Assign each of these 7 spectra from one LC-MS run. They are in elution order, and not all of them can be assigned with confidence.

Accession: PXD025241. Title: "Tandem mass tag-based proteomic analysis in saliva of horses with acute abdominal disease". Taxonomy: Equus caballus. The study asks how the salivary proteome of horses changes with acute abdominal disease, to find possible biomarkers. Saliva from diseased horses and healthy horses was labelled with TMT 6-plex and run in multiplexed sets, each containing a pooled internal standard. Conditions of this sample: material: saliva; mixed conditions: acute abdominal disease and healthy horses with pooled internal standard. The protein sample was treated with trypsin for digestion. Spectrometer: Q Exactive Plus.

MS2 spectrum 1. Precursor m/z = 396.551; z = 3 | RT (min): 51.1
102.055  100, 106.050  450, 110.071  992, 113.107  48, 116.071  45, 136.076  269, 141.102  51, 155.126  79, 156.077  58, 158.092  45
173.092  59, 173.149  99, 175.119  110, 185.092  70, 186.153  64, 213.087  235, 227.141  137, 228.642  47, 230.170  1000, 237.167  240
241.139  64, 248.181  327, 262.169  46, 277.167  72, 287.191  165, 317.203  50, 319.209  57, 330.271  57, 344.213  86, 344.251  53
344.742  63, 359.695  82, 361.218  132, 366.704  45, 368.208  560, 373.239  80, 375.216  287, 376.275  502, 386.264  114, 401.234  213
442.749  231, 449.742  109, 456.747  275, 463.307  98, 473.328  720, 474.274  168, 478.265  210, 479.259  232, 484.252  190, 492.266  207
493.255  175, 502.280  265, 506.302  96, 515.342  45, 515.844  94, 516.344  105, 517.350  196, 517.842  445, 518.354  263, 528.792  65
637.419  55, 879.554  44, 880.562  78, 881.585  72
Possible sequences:
- [TMT6plex]-RHPEYAVS: high, 99%
Theoretical neutral mass: 1186.6298 Da
Share of listed intensity explained: 32%
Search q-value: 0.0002
Protein match: Albumin (ALB, P02769)
Protein positions: 360-367
Termini: one end was not made by the enzyme
Residues the ladder does not order: R1-H2, P3-E4
Peak identities:
106.050 y(1)
262.169 b(2)++
375.216 b(4)++
456.747 b(5)++
492.266 b(6)++
506.302 b(2)-NH3
366.704 b(4)-NH3++
102.055 E immonium
110.071 H immonium
136.076 Y immonium
230.170 cleaved tag

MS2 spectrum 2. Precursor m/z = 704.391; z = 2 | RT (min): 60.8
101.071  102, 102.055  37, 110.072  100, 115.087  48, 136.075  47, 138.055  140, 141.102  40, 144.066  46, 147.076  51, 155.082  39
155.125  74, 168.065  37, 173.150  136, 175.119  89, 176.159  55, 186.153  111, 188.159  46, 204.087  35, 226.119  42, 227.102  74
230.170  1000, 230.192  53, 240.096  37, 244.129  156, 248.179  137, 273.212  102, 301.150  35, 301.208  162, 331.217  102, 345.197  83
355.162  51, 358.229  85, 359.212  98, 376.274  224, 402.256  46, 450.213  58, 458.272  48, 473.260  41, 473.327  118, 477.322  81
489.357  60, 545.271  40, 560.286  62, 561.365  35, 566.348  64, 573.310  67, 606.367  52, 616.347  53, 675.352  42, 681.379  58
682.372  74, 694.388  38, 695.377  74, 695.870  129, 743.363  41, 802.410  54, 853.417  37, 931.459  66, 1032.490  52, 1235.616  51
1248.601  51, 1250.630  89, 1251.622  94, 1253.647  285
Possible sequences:
- [TMT6plex]-ENSLEETK[TMT6plex]: high, 99%
Theoretical neutral mass: 1406.7659 Da
Share of listed intensity explained: 36%
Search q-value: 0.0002
Termini: one end was not made by the enzyme
Residues the ladder does not order: L4-E5
Peak identities:
376.274 y(1)
477.322 y(2)
606.367 y(3)
359.212 b(1)
473.260 b(2)
560.286 b(3)
802.410 b(5)
931.459 b(6)
1032.490 b(7)
331.217 a(1)
695.377 precursor-H2O++
695.870 precursor-NH3++
102.055 E immonium
230.170 cleaved tag

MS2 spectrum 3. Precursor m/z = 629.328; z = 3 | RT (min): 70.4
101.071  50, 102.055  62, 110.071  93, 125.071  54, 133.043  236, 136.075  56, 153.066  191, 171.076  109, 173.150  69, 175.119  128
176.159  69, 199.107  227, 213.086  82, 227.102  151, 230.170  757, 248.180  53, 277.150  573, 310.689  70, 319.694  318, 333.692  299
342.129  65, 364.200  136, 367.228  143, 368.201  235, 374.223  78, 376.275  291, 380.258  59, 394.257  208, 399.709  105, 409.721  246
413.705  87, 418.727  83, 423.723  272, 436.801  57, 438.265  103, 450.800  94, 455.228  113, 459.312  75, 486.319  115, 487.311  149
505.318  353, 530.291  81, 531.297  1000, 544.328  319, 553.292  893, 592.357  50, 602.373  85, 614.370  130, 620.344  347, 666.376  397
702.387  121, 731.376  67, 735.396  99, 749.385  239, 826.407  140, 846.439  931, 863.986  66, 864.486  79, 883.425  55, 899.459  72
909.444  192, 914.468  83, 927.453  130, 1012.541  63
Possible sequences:
- [TMT6plex]-HADIC[Carbamidomethyl]TLPEDEK[TMT6plex]: high, 99%
Theoretical neutral mass: 1884.9657 Da
Share of listed intensity explained: 60%
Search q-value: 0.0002
Protein match: Albumin (ALB, P35747)
Protein positions: 533-544
Termini: one end was not made by the enzyme
Residues the ladder does not order: none
Peak identities:
376.275 y(1)
505.318 y(2)
620.344 y(3)
749.385 y(4)
846.439 y(5)
423.723 y(5)++
367.228 b(1)
438.265 b(2)
553.292 b(3)
277.150 b(3)++
666.376 b(4)
333.692 b(4)++
826.407 b(5)
413.705 b(5)++
927.453 b(6)
487.311 y(2)-H2O
731.376 y(4)-H2O
909.444 b(6)-H2O
455.228 b(6)-H2O++
899.459 a(6)
199.107 internal-PE-CO
227.102 internal-PE
342.129 internal-PED
102.055 E immonium
110.071 H immonium
133.043 C(cam) immonium
230.170 cleaved tag

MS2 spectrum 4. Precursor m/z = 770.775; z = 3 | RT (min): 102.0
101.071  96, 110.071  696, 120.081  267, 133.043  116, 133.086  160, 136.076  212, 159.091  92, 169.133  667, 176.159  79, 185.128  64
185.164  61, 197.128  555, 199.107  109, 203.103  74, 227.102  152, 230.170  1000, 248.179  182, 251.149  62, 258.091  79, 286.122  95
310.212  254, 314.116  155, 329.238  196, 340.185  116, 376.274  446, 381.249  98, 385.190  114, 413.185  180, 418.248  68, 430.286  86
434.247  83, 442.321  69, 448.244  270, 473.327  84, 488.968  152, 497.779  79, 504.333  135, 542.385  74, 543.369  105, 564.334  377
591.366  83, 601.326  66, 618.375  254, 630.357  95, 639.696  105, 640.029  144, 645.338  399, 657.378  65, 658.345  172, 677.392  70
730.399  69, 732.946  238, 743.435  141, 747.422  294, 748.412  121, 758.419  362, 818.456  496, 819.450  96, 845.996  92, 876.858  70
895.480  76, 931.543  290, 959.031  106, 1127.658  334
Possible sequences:
- [TMT6plex]-SNVDLHVLK[TMT6plex]PEPELVY: low, 55%
Peak identities:
645.338 b(4)
758.419 b(5)
895.480 b(6)
448.244 b(6)++
497.779 b(7)++
732.946 b(9)++
845.996 b(11)++
959.031 b(13)++
931.543 y(14)-H2O++
340.185 internal-PEL
110.071 H immonium
136.076 Y immonium
230.170 cleaved tag

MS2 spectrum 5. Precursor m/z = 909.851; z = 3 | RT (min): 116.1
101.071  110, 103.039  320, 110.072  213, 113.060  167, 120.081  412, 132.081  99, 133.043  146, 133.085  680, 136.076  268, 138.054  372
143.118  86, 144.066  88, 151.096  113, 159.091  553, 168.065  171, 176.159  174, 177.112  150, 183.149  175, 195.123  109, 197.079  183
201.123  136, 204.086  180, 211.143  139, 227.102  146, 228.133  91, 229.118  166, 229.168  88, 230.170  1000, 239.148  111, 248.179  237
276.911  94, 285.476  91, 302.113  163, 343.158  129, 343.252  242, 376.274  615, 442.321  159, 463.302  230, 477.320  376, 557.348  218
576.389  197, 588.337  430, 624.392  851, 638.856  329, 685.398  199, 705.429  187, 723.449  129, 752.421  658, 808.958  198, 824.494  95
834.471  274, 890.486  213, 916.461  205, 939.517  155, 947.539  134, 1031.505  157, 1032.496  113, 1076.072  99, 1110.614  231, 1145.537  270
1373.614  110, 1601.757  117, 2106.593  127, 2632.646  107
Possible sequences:
- [TMT6plex]-K[TMT6plex]VESGTDTLNIYLEELSK[TMT6plex] picked at isotope +1: high, 99%
Theoretical neutral mass: 2725.5358 Da
Share of listed intensity explained: 33%
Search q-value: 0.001
Residues the ladder does not order: K1-D7, L9-N10
Peak identities:
376.274 y(1)
463.302 y(2)
576.389 y(3)
705.429 y(4)
834.471 y(5)
1110.614 y(7)
588.337 b(7)++
638.856 b(8)++
752.421 b(10)++
808.958 b(11)++
890.486 b(12)++
1076.072 b(15)++
136.076 Y immonium
230.170 cleaved tag

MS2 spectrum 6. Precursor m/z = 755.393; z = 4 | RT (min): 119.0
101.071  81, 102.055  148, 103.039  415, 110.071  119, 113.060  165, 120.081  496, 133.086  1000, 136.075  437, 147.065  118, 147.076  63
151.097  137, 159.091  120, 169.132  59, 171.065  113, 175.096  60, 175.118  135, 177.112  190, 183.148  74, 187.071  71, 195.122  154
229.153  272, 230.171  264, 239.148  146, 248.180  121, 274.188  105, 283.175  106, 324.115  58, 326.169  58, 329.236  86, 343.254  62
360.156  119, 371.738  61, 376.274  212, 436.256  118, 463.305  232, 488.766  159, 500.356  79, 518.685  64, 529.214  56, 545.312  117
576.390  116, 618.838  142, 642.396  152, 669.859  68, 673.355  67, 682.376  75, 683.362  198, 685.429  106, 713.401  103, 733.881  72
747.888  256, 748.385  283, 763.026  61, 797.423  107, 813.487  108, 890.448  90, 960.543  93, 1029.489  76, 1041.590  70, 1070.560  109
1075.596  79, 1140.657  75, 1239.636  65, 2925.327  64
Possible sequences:
- [TMT6plex]-K[TMT6plex]NC[Carbamidomethyl]DLFEEVGEYDFQNALIVR picked at isotope +1: high, 99%
Theoretical neutral mass: 3016.5370 Da
Share of listed intensity explained: 38%
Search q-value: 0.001
Protein match: Albumin (ALB, P35747)
Protein positions: 413-433
Residues the ladder does not order: K1-D4, G10-E11, N16-A17
Peak identities:
175.118 y(1)
274.188 y(2)
500.356 y(4)
685.429 y(6)
813.487 y(7)
960.543 y(8)
1075.596 y(9)
488.766 b(4)++
545.312 b(5)++
618.838 b(6)++
683.362 b(7)++
747.888 b(8)++
797.423 b(9)++
890.448 b(11)++
1029.489 b(13)++
101.071 Q immonium
102.055 E immonium
120.081 F immonium
136.075 Y immonium
230.171 cleaved tag
748.385 b(8)++ isotope

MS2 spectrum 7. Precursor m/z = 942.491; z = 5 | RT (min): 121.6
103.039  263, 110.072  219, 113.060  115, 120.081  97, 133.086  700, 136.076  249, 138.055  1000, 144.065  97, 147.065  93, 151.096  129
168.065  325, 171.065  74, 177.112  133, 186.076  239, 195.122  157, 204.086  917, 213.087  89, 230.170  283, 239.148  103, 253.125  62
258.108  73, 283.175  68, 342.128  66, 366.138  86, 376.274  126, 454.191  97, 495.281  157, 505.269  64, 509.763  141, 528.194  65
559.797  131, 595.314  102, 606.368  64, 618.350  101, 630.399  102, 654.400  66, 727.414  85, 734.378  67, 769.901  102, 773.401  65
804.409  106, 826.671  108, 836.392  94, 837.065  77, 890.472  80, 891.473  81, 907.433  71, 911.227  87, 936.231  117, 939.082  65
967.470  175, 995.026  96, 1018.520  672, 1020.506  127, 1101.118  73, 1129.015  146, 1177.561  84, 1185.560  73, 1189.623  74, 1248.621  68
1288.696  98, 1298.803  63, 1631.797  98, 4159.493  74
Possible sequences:
- [TMT6plex]-YVC[Carbamidomethyl]QAGDDSSGDK[TMT6plex]SNVDLHVLK[TMT6plex]PEPELVYADLGSSVR picked at isotope +1: low, 60%
Peak identities:
505.269 y(5)
618.350 y(6)
804.409 y(8)
967.470 y(9)
1631.797 y(15)
995.026 y(16)++
1101.118 y(18)++
1129.015 b(17)++
1185.560 b(18)++
836.392 b(19)+++
110.072 H immonium
136.076 Y immonium
230.170 cleaved tag